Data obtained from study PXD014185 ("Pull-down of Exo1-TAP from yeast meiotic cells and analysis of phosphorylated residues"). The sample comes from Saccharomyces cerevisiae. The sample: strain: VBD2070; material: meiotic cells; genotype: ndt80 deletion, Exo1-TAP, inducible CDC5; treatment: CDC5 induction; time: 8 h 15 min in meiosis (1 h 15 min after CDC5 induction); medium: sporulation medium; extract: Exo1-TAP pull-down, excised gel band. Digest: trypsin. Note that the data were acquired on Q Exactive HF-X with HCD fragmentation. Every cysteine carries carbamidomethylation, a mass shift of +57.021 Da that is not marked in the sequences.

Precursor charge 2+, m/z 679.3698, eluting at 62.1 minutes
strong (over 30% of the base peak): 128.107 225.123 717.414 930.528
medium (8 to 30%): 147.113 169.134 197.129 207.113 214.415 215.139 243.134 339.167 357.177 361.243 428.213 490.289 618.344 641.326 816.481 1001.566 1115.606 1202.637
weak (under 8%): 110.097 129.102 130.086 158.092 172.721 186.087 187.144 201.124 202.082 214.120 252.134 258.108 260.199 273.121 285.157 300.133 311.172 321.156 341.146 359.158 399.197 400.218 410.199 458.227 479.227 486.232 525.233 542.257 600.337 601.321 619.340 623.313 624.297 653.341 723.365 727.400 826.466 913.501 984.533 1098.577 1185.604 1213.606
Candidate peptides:
1. (+42.01)-LSNANVVQETLK, 0.75
Measured neutral mass: 1356.725 Da
Peak identities: 128.107 (a1+), 717.414 (y6+), 225.123 (b2-H2O+), 930.528 (y8+), 339.167 (b3-H2O+), 1115.606 (y10+), 215.139 (a2+), 357.177 (b3+), 618.344 (y5+), 1001.566 (y9+), 816.481 (y7+), 243.134 (b2+), 1202.637 (y11+), 490.289 (y4+), 428.213 (b4+), 147.113 (y1+), 361.243 (y3+), 641.326 (b6+), 542.257 (b5+), 601.321 (y5-NH3+), 525.233 (b5-NH3+), 186.087 (int. NA), 1098.577 (y10-NH3+), 202.082 (int. SN), 913.501 (y8-NH3+), 129.102 (y1-H2O+), 130.086 (y1-NH3+), 623.313 (b6-H2O+), 260.199 (y2+), 600.337 (y5-H2O+), 1185.604 (y11-NH3+), 410.199 (b4-H2O+), 400.218 (a4+), 359.158 (int. QET), 273.121 (int. SNA), 984.533 (y9-NH3+), 285.157 (int. ANV), 624.297 (b6-NH3+), 458.227 (int. VQET), 258.108 (int. QE), 399.197 (int. NANV), 158.092 (int. NA-CO), 214.120 (int. NV), 723.365 (b7-NH3+), 341.146 (int. QET-H2O)